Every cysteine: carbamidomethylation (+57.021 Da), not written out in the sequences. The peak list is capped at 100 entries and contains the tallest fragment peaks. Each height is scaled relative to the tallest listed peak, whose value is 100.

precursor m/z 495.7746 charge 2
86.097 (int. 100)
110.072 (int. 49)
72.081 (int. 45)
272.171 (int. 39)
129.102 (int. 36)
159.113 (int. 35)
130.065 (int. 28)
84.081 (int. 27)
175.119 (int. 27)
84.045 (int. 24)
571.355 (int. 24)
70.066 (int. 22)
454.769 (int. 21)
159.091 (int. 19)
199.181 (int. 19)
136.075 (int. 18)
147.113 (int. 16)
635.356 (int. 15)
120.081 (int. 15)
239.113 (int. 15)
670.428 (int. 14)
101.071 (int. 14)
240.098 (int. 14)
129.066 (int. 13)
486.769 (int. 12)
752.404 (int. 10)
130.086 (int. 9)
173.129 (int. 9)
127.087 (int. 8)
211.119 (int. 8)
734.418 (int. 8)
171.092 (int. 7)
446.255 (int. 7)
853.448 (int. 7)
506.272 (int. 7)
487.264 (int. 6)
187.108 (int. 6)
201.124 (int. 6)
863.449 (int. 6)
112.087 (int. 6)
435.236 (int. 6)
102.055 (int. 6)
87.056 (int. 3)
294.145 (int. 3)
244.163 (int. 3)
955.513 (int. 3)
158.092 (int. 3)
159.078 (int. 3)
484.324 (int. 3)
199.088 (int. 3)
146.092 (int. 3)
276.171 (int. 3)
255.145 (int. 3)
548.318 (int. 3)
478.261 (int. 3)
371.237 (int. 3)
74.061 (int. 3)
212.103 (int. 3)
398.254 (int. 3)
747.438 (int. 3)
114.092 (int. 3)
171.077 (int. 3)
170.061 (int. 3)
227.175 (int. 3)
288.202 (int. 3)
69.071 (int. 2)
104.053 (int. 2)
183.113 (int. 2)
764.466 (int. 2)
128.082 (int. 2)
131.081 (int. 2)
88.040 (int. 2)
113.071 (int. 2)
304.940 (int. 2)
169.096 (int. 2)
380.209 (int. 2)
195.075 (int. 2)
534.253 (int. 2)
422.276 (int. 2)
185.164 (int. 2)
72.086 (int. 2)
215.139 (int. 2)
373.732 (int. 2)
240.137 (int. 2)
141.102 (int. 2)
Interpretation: QQVSLM[Oxidation]IR (99%)
PTMs: oxidation on M6 | Explained intensity: 37% | Backbone bonds with an ion: 6 of 7 | Source protein: Prohibitin (DPMN_130405, A0A9D4H4I9) | Organism: Dreissena polymorpha | Stretches of unproven order: none
Matched peaks:
  72.081 immonium V
  84.045 immonium Q-NH3
  86.097 immonium L/I
  101.071 a1
  104.053 immonium M
  112.087 immonium R-NH3
  158.092 y1-NH3
  175.119 y1
  239.113 b2-H2O
  240.098 b2-NH3
  288.202 y2
  371.237 y3-CH4SO
  435.236 y3
  484.324 y4-CH4SO
  486.769 p-H2O^2+
  487.264 p-NH3^2+
  548.318 y4
  571.355 y5-CH4SO
  635.356 y5
  734.418 y6

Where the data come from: Sample: Dreissena polymorpha. Cleaved with trypsin. MS used: Q Exactive HF.